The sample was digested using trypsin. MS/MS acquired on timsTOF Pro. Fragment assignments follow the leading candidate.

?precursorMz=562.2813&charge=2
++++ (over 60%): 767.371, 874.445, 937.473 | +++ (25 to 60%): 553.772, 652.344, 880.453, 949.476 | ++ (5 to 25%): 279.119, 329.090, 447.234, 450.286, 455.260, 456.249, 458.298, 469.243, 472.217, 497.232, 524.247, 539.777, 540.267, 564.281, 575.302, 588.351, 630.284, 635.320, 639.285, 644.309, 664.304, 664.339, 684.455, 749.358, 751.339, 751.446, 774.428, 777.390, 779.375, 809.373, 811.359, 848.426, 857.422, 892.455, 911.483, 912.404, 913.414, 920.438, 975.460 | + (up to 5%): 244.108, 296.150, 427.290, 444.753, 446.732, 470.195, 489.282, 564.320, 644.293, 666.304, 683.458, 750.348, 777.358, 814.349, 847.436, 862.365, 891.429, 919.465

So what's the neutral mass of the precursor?
1122.548 Da, i.e. (m/z − 1.00728) × 2.

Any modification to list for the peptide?
No, there is none to report.

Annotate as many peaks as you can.
y3 (450.286), y5 (652.344), y6 (767.371), y7 (880.453), y8 (937.473), y8²⁺ (469.243), b2 (244.108), b4 (472.217), y5-NH3 (635.320), y6-H2O (749.358), y6-NH3 (750.348), y8-H2O (919.465), y8-NH3 (920.438), prec-NH3²⁺ (553.772)

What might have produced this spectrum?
{"WGLDSDRFK": "confident"}

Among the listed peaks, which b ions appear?
b2 and b4.

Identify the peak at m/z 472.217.
For m/z 472.217, the assignment is b4: the first 4 residues (WGLD), charge 1+.

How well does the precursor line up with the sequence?
Against the calculated m/z of 562.2802, the error is +2.0 ppm.